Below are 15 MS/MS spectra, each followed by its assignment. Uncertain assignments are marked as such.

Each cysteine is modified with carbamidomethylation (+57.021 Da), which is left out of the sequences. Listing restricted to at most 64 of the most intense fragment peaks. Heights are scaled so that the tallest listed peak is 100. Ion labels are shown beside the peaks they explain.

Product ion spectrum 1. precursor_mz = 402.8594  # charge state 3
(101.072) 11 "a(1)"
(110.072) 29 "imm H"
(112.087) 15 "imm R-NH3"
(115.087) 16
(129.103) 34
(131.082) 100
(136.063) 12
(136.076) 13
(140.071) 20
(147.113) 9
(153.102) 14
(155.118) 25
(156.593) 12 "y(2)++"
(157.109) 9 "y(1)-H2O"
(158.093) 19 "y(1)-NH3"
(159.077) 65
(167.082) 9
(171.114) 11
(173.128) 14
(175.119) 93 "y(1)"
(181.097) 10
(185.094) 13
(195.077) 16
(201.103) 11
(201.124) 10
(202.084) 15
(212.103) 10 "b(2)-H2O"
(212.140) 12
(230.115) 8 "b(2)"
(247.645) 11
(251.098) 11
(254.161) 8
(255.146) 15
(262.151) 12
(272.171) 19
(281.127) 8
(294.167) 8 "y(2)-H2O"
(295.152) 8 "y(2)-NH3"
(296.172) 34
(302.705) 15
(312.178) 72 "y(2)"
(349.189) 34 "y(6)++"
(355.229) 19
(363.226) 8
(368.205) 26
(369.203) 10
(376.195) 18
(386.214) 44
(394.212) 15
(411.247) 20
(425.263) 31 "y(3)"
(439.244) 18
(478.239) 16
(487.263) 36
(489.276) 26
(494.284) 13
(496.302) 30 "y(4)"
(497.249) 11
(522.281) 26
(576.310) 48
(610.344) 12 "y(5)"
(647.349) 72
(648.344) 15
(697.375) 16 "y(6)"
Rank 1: QTS(ph)ISNAIHR - 0.90 / QT(ph)SISNAIHR - 0.10
Modifications: phosphorylation on S3 | Formula: C46H80N17O19P | Matched intensity: 29% | Protein match: ER to Golgi transporter (NCU05453, Q1K8R1) | Location: 97-106 | Taxon: Neurospora crassa

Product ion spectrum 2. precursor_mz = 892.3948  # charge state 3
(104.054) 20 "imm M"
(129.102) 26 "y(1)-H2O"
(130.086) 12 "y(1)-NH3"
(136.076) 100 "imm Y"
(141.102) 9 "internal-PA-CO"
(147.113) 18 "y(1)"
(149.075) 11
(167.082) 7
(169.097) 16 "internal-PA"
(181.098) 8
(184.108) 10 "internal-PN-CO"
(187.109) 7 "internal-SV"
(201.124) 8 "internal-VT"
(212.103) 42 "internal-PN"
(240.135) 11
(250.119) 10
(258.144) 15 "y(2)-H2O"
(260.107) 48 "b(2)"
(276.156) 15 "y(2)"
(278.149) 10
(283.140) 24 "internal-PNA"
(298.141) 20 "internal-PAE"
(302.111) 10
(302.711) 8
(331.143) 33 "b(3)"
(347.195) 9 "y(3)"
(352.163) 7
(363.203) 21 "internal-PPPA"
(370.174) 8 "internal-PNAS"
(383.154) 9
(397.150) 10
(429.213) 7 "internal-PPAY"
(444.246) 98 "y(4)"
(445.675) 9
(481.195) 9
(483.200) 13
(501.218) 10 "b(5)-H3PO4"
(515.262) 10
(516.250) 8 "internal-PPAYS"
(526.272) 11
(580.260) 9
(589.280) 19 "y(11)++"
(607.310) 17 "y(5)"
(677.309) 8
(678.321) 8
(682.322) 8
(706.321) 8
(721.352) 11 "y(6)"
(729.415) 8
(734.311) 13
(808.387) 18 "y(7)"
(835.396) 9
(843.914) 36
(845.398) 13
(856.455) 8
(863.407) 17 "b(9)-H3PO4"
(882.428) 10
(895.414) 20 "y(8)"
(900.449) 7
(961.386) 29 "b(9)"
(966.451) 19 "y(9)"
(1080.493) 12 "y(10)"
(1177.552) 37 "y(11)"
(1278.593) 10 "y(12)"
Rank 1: MQAST(ph)PPPAYSSVTPNASSNYPAEK - 0.75 / MQAS(ph)TPPPAYSSVTPNASSNYPAEK - 0.25
Protein match: Fso1 (so, Q7SDK1) | Location: 420-444 | Taxon: Neurospora crassa

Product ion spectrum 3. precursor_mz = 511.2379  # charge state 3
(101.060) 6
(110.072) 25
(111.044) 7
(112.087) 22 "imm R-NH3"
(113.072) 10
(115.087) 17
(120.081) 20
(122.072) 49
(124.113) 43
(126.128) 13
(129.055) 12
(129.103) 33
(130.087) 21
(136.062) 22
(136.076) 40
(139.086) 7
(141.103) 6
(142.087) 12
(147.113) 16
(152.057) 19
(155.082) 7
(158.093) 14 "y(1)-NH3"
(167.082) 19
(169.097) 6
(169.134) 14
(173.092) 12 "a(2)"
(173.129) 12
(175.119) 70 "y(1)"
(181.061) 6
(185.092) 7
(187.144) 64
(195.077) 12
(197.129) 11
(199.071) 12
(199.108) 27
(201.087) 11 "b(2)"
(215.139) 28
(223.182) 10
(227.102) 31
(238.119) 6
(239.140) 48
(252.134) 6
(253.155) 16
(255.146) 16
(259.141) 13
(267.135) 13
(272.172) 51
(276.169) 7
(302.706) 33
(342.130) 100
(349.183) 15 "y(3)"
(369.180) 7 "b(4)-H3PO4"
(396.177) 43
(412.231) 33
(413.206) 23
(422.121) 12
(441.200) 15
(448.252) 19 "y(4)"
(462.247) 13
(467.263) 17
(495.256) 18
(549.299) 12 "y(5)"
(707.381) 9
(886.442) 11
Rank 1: AES(ph)VSSIAGTTVSSR - 0.35 / AESVSS(ph)IAGTTVSSR - 0.25 / AESVS(ph)SIAGTTVSSR - 0.25
Protein match: SAM binding domain-containing protein (NCU07784, Q1K681) | Location: 329-343 | Taxon: Neurospora crassa

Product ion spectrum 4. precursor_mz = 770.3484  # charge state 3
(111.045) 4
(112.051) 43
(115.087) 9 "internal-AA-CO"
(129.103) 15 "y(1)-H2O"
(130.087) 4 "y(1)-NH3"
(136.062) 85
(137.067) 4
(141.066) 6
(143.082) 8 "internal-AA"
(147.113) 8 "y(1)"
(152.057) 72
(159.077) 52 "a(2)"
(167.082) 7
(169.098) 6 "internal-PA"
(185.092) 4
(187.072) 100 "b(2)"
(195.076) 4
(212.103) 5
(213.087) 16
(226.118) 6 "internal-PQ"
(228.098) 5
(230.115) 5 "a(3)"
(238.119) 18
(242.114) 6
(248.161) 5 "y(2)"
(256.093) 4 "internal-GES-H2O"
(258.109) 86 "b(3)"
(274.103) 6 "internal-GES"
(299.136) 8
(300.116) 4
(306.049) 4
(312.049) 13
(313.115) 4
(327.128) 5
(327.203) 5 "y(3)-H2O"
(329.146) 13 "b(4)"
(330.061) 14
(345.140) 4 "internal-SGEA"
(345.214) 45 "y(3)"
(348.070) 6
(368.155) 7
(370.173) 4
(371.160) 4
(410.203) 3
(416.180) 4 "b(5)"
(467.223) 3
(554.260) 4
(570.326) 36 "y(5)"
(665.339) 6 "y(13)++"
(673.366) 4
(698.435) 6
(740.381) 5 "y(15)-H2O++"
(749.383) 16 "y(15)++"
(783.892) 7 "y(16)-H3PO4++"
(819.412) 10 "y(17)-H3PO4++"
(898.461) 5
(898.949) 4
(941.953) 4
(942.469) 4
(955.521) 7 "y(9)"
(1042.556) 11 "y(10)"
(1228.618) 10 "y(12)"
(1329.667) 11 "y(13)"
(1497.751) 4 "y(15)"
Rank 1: DAAASGTAS(ph)PATGESGEAKPQPTK - 0.99
Modifications: phosphorylation on S9 | Formula: C91H150N27O41P | Matched intensity: 57% | Protein match: Ribosome maturation protein SDO1 (NCU00476, Q7RXW9) | Location: 157-180 | Taxon: Neurospora crassa

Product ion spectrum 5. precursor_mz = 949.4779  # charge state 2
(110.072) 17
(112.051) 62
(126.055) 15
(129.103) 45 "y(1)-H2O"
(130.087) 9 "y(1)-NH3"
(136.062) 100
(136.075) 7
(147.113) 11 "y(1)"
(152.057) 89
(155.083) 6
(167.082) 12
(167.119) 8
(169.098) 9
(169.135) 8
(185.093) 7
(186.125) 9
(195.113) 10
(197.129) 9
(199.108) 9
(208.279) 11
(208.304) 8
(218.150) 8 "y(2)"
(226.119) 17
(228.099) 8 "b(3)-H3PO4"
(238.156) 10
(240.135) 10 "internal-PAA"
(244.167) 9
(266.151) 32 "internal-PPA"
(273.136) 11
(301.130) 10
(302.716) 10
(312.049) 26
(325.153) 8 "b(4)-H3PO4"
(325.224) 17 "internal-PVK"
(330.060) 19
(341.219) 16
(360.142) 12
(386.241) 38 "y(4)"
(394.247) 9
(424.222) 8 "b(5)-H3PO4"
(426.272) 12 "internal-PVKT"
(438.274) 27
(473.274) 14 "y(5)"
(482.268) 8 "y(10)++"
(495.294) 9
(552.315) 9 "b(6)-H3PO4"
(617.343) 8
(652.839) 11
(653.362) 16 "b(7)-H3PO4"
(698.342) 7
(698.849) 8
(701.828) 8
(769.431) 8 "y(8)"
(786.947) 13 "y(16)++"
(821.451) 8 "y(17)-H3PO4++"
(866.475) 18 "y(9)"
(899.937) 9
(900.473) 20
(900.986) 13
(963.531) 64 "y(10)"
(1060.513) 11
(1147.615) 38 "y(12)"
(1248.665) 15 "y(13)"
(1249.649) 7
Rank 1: SAS(ph)PVKTPSPPPAQSPAAK - 0.75 / S(ph)ASPVKTPSPPPAQSPAAK - 0.25
Protein match: Protein BNI4 (NCU00064, Q7RX86) | Location: 414-432 | Taxon: Neurospora crassa

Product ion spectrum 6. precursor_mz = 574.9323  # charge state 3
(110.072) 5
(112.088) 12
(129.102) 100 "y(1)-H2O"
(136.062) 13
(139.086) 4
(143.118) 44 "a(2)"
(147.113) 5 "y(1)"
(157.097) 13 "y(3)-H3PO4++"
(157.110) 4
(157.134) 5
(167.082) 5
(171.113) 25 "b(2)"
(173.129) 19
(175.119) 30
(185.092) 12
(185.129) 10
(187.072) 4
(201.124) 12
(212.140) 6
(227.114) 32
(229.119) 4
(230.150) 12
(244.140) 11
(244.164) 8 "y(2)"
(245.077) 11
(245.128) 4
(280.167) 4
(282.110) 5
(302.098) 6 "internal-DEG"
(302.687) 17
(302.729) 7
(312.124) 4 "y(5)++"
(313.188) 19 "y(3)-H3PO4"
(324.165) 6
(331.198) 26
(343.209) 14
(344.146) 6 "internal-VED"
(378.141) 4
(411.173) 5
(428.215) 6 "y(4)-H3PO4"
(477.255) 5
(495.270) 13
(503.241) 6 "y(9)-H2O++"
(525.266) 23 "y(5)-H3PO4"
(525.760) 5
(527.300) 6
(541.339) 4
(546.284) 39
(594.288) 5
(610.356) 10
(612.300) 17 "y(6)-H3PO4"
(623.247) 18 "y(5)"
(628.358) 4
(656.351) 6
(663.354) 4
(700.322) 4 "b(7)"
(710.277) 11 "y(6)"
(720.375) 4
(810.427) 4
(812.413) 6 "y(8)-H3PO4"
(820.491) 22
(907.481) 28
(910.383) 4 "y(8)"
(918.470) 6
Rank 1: AVVEDEGISLSPDS(ph)PK - 0.99
Modifications: phosphorylation on S14 | Formula: C70H116N17O31P | Matched intensity: 41% | Protein match: AMP-activated protein kinase glycogen-binding domain-containing protein (NCU06247, Q7SBR0) | Location: 1139-1154 | Taxon: Neurospora crassa

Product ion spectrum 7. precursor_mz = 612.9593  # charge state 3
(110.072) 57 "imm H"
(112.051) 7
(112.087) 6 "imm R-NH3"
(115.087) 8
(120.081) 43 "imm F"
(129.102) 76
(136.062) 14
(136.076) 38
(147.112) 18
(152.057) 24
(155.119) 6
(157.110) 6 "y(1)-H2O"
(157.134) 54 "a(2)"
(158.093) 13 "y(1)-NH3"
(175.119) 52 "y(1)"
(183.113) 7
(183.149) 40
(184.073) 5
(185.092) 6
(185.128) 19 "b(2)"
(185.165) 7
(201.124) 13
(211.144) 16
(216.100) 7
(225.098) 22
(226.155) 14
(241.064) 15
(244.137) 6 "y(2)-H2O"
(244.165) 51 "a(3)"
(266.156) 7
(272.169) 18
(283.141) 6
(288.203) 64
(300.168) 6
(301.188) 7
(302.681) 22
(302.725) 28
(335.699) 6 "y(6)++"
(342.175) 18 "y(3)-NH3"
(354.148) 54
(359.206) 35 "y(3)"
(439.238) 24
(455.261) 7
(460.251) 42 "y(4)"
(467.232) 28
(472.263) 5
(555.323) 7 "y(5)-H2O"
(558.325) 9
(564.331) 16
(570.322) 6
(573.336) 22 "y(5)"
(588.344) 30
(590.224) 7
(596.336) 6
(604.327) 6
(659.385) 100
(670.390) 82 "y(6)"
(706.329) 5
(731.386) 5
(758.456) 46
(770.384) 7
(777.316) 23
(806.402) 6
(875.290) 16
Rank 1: ALSHKSS(ph)FNDPLTPSR - 0.35 / ALSHKS(ph)SFNDPLTPSR - 0.30 / ALS(ph)HKSSFNDPLTPSR - 0.25
Protein match: Uncharacterized protein (NCU01277, Q7S7B5) | Location: 34-49 | Taxon: Neurospora crassa

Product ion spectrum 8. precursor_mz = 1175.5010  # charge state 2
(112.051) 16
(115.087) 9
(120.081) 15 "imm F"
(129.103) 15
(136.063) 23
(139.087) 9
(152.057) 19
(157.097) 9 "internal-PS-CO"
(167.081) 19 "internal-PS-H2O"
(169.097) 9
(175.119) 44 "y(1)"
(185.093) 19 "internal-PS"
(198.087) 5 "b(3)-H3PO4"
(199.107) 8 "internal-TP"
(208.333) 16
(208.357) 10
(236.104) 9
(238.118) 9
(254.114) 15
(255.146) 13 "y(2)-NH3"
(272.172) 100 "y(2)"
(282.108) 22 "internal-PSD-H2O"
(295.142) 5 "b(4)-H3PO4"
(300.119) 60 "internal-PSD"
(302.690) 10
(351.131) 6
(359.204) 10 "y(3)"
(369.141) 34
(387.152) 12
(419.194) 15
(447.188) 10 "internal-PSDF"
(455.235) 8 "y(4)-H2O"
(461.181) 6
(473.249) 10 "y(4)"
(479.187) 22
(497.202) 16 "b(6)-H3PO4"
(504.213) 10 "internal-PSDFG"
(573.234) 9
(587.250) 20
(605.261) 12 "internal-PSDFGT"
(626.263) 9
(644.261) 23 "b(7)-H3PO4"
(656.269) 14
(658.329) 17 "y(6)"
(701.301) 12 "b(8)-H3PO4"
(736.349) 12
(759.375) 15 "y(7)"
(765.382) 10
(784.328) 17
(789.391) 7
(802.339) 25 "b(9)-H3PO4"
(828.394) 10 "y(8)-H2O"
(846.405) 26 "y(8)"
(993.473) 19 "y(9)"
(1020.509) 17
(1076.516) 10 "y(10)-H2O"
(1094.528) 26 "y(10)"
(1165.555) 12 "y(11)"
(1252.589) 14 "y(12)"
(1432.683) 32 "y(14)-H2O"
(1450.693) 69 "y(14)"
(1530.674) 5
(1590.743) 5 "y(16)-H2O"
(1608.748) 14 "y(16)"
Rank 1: GAS(ph)PSDFGTPTSATFSTGQNSPR - 0.80 / GASPS(ph)DFGTPTSATFSTGQNSPR - 0.15
Protein match: C2H2 transcription factor (NCU05064, Q7RXC0) | Location: 311-333 | Taxon: Neurospora crassa

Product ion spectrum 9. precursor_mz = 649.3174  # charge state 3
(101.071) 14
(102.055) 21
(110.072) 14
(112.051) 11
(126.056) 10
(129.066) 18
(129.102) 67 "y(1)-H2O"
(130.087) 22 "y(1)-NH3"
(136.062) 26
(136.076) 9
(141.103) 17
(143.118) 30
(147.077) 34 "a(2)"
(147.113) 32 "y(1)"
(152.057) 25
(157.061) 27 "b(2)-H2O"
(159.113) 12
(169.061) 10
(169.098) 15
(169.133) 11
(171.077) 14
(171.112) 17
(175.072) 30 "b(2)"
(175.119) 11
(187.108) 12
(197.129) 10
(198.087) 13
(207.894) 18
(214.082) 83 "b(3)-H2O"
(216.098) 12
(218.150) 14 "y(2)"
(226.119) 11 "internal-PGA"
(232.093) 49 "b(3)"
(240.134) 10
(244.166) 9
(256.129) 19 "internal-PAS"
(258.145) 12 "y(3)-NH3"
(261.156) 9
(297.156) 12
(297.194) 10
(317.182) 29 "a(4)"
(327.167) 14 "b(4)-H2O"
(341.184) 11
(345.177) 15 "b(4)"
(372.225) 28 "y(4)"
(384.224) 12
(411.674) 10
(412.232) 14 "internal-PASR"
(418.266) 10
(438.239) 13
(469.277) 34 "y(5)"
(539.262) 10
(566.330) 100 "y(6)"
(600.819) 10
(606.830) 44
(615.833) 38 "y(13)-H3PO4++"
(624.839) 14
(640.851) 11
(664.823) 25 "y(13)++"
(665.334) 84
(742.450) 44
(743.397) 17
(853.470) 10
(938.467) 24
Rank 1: SSGLSSVPASRPSS(ph)PPPGAK - 0.65 / SSGLSSVPASRPS(ph)SPPPGAK - 0.15 / SSGLSSVPAS(ph)RPSSPPPGAK - 0.10
Protein match: Nitrogen catabolic enzyme regulatory protein (nit-2, P19212) | Location: 703-722 | Taxon: Neurospora crassa

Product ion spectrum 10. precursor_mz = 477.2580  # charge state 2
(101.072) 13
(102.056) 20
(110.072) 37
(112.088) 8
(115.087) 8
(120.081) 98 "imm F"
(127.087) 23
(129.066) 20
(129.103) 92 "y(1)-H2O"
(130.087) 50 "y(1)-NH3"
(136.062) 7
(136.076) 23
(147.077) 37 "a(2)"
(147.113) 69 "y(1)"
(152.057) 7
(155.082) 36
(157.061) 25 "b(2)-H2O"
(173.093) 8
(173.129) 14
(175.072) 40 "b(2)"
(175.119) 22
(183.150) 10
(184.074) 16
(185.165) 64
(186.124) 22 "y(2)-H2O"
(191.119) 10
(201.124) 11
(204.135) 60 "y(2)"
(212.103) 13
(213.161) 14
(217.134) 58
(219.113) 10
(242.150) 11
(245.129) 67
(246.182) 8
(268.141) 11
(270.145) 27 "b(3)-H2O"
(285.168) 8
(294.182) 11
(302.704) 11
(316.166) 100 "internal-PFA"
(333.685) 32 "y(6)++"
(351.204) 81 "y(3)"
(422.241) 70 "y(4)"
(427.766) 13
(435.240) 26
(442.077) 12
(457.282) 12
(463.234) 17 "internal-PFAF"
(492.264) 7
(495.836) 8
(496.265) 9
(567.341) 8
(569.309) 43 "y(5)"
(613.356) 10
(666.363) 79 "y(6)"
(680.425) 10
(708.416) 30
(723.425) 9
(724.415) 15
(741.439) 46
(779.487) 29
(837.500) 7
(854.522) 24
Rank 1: SSLPFAFGK - 0.99
Modifications: none | Formula: C46H68N10O12 | Matched intensity: 52% | Protein match: PH domain-containing protein (NCU00935, Q7SFB2) | Location: 467-475 | Taxon: Neurospora crassa

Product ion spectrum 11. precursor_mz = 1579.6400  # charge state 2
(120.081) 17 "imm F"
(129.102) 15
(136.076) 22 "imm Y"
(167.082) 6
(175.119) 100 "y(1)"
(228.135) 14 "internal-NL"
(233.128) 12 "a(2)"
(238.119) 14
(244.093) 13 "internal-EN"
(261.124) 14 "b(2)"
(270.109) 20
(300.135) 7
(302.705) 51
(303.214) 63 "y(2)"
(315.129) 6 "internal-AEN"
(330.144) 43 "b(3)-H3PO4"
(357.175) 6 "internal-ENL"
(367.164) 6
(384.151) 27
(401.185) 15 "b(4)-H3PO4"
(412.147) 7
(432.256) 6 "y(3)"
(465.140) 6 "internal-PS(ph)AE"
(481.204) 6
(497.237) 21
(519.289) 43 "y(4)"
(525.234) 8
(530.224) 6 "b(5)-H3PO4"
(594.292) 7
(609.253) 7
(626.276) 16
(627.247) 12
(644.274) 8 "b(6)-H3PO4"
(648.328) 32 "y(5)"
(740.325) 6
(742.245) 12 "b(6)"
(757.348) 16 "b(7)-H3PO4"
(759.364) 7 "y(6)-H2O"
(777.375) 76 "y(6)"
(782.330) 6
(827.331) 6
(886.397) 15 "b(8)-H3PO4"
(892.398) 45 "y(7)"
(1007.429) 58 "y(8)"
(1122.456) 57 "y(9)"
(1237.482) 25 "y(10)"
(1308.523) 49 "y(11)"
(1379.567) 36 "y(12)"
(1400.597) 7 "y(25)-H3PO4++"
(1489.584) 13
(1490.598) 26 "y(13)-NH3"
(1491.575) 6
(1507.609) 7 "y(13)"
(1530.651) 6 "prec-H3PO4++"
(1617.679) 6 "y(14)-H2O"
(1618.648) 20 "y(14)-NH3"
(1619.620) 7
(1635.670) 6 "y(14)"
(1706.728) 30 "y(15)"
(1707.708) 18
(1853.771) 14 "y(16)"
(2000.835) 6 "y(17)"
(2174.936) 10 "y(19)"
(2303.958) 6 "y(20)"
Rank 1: YPS(ph)AENLESSFFAQQAADDDDEESEKR - 0.99
Modifications: phosphorylation on S3 | Formula: C129H189N34O57P | Matched intensity: 77% | Protein match: Mannose-1-phosphate guanyltransferase (NCU05937, Q7S2E1) | Location: 230-256 | Taxon: Neurospora crassa

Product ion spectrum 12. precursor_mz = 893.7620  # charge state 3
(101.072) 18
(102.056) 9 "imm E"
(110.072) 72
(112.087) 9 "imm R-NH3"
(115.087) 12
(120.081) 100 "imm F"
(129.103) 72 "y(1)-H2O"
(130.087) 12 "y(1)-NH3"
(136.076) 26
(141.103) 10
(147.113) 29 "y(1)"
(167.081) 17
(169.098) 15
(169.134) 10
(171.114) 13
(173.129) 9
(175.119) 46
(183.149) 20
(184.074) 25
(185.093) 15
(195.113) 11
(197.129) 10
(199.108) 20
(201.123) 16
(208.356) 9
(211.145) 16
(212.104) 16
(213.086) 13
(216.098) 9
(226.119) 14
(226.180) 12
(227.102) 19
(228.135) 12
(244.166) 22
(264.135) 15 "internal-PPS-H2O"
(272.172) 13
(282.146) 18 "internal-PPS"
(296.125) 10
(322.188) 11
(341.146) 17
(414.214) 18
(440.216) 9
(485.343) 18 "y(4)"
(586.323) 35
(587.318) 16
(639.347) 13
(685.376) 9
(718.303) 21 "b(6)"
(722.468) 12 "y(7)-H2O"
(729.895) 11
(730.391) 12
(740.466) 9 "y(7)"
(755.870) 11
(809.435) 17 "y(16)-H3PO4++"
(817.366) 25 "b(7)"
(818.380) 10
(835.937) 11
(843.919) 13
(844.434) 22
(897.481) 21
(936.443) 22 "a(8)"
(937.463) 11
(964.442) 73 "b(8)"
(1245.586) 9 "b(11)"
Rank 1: MMSRPDVFPPSPESAET(ph)PASPLKK - 0.60 / MMSRPDVFPPSPES(ph)AETPASPLKK - 0.15 / MMSRPDVFPPSPESAETPAS(ph)PLKK - 0.05 / MMSRPDVFPPS(ph)PESAETPASPLKK - 0.05
Protein match: Zinc finger C2H2 LYAR-type domain-containing protein (NCU03274, V5IR20) | Location: 234-257 | Taxon: Neurospora crassa

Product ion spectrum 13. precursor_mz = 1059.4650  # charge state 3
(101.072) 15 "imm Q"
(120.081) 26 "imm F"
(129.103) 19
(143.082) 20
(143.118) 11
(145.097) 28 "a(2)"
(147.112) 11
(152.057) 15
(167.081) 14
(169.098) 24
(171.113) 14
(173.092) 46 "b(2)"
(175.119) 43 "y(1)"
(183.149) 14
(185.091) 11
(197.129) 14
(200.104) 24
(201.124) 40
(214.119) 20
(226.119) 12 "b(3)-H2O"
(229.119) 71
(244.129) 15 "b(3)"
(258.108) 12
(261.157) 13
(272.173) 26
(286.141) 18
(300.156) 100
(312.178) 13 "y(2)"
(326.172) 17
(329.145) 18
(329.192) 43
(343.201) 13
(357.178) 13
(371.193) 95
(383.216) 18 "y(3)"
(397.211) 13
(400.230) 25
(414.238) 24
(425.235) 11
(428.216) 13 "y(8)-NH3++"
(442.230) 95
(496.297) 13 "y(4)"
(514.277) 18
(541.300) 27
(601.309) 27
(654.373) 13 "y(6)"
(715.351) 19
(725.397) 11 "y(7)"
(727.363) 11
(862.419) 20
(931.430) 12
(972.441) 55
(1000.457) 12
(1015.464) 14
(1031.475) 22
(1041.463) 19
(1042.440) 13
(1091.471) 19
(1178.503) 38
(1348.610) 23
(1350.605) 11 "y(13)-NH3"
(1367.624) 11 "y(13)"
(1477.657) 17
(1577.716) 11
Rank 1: TAAQFSVS(ph)PSTFQS(ph)PISSSSFM(ox)ASALAHR - 0.30 / TAAQFS(ph)VSPSTFQS(ph)PISSSSFM(ox)ASALAHR - 0.25 / TAAQFS(ph)VS(ph)PSTFQSPISSSSFM(ox)ASALAHR - 0.10

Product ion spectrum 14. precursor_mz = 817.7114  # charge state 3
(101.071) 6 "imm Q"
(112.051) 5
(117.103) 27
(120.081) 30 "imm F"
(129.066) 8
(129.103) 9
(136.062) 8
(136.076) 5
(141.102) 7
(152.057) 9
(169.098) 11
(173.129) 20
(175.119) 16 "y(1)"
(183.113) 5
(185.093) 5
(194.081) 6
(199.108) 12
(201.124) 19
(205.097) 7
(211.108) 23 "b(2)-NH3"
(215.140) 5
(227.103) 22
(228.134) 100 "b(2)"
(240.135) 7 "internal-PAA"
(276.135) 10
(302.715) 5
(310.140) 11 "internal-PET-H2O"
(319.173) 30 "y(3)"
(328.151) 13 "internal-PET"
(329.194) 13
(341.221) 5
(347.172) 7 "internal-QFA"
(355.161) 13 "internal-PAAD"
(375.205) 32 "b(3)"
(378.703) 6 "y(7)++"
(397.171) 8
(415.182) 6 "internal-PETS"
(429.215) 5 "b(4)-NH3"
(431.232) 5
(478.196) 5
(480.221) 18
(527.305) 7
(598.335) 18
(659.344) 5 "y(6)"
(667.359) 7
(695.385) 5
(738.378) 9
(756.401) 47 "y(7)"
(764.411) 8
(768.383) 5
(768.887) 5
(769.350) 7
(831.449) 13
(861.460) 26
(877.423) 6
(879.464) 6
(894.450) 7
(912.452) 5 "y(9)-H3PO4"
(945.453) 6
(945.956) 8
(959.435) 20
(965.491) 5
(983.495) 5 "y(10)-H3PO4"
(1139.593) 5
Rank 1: VQFAPETSPAADGVASS(ph)PPKDGSR - 0.75 / VQFAPETSPAADGVAS(ph)SPPKDGSR - 0.15
Protein match: LIM domain-containing protein (NCU09812, Q7SDI9) | Location: 398-421 | Taxon: Neurospora crassa

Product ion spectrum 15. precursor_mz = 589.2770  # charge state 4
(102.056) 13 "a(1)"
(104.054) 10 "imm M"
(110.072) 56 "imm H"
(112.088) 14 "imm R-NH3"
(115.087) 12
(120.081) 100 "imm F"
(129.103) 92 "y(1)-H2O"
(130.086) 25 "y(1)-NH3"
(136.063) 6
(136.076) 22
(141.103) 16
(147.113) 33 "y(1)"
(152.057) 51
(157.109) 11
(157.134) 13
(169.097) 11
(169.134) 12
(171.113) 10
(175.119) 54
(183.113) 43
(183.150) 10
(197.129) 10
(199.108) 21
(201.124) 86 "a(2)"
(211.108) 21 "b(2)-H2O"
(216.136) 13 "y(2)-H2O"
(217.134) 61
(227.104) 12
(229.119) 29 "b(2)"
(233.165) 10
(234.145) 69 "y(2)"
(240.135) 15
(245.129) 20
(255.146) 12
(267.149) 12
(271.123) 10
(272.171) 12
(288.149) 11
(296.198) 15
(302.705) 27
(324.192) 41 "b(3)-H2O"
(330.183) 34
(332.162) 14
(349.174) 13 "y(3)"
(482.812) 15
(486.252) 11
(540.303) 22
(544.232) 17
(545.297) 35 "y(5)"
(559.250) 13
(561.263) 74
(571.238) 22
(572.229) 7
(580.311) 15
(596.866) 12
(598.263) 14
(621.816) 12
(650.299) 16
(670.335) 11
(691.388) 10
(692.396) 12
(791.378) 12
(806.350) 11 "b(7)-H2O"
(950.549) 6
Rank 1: EVLAPFS(ph)MSHTNGRTTPVDSK - 0.50 / EVLAPFSMSHTNGRTT(ph)PVDSK - 0.15 / EVLAPFSMS(ph)HTNGRTTPVDSK - 0.15 / EVLAPFSMSHT(ph)NGRTTPVDSK - 0.05
Protein match: Phosphatidylethanolamine N-methyltransferase (chol-1, Q7SAJ6) | Location: 942-962 | Taxon: Neurospora crassa

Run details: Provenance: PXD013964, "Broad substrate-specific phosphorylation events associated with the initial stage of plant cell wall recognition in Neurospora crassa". The sample was obtained from Neurospora crassa. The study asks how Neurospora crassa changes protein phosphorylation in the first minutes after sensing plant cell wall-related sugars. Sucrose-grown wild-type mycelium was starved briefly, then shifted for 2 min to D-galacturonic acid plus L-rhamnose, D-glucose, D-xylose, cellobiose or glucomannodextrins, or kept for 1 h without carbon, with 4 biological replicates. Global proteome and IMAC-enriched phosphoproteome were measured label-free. Proteins were cut into peptides with trypsin. Instrument used: Q Exactive.